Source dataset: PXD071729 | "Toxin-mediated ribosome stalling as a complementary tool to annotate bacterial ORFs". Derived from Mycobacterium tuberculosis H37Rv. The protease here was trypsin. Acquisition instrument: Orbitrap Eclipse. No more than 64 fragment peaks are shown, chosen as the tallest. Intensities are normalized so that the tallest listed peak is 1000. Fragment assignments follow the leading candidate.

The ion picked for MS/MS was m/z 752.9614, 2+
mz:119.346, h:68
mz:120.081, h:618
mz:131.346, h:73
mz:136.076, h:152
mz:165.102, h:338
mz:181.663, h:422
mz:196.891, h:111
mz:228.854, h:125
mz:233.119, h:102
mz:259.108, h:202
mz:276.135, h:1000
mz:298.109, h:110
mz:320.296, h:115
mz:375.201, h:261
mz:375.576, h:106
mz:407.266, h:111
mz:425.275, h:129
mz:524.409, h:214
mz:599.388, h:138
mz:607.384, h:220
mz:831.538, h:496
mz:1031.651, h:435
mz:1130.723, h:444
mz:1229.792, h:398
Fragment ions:
120.081,F immonium
259.108,b2-NH3
276.135,b2
375.201,b3
407.266,y3
425.275,internal IPTL
831.538,y7
1031.651,y9
1130.723,y10
1229.792,y11
Peptide call: FQVVSIPTLILFK [high]
PTMs: none; Elemental formula: C75H121N15O17; Theoretical neutral mass: 1503.9065 Da; Precursor error: +1.2 ppm; Explained intensity: 64%; Backbone bonds with an ion: 5 of 12; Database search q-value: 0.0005; Organism: Mycobacterium tuberculosis; Measured neutral mass: 1503.908 Da; Residues the ladder does not order: F1-Q2, S5-I6, P7-I10, L11-K13